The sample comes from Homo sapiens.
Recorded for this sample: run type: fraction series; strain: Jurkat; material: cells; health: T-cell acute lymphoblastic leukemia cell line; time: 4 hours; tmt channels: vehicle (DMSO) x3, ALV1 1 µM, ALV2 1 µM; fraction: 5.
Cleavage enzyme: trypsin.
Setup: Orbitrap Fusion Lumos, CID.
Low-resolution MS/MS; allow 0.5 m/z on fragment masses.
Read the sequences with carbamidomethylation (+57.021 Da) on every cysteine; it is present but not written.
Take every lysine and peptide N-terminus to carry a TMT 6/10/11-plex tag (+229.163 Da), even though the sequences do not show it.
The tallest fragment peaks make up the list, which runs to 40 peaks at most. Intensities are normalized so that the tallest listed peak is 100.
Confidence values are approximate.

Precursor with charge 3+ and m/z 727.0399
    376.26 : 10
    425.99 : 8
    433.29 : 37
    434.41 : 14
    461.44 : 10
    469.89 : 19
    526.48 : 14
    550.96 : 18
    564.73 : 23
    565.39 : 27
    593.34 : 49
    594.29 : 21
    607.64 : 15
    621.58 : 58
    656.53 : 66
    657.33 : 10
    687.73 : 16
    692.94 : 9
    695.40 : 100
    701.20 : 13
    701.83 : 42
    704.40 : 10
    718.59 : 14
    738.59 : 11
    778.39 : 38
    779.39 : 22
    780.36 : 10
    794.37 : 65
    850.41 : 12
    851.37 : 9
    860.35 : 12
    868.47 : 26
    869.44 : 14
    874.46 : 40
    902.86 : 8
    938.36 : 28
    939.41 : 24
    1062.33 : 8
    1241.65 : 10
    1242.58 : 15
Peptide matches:
- IHTGETPYLCGQCGK, probability 0.99
Chemical formula: C88[13C]8H153N23[15N]2O28S2
Precursor mass error: +0.5 ppm
Source protein: Zinc finger protein 32 (ZNF32, P17041)
Residues: 238-252
Organism: Homo sapiens
Precursor neutral mass: 2178.098 Da
Stretches of unproven order: I1-T6, P7-Y8, G11-Q12
Interpreted peaks:
376.26	y1+
433.29	y2+
434.41	y2+ isotope
469.89	y6++
526.48	y7++
564.73	b8++
593.34	y3+
594.29	y3+ isotope
621.58	b9++
656.53	y9++
701.83	b10++
704.40	y4-NH3+
778.39	y5+
779.39	y5+ isotope
794.37	b12++
850.41	y13++ or b6-H2O+
868.47	b6+
869.44	b6+ isotope
902.86	b14++
938.36	y6+
1241.65	b9+